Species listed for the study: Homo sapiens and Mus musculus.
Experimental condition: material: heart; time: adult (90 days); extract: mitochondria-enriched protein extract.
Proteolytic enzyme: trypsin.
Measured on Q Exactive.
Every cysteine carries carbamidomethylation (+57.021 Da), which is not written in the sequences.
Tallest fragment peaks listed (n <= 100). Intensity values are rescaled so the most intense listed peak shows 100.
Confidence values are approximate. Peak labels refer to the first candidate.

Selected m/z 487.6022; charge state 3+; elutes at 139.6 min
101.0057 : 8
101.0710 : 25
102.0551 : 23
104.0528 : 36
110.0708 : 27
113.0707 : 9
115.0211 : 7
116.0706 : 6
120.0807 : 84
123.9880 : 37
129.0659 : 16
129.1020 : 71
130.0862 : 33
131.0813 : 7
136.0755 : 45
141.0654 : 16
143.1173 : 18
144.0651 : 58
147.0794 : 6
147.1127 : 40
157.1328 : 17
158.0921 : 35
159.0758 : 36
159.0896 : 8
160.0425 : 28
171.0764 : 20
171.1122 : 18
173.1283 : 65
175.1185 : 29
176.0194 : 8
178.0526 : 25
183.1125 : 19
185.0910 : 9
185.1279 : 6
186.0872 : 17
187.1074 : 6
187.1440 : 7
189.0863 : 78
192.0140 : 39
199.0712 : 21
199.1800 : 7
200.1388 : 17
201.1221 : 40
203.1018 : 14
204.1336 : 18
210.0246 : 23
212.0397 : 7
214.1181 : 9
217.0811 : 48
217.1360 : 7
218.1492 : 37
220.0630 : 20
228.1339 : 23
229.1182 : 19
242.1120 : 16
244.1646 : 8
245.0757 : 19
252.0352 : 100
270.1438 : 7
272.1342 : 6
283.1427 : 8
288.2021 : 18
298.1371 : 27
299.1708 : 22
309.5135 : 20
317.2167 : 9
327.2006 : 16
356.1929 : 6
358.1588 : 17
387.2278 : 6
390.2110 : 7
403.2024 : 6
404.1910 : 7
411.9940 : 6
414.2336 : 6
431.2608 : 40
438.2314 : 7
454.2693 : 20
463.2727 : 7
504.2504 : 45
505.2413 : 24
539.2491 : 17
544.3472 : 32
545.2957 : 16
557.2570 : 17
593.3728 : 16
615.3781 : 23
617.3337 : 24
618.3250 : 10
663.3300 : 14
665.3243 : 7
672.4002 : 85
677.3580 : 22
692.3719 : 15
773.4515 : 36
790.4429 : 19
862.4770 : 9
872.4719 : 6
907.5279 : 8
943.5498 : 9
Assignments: y1-H2O (129.10), y1-NH3 (130.09), y1 (147.11), a2 (189.09), b2-H2O (199.07), y2-H2O (200.14), y2-NH3 (201.12), b2 (217.08), y2 (218.15), b3-H2O (298.14), internal ALN (299.17), y3 (317.22), internal LNV (327.20), internal GALN (356.19), y8²⁺ (387.23), y4-NH3 (414.23), y4 (431.26), y10-H2O²⁺ (463.27), y5 (544.35), b6-H2O (557.26), y6 (615.38), y7 (672.40), y8 (773.45), y10 (943.55)
Peptide call: DTVTTGLTGALNVAK
How sure: uncertain, 50%
Other contenders: DTVTTGLTGAINVAK - uncertain, 50%
The I/L forms fit the peaks equally well.
Measured neutral mass: 1459.785 Da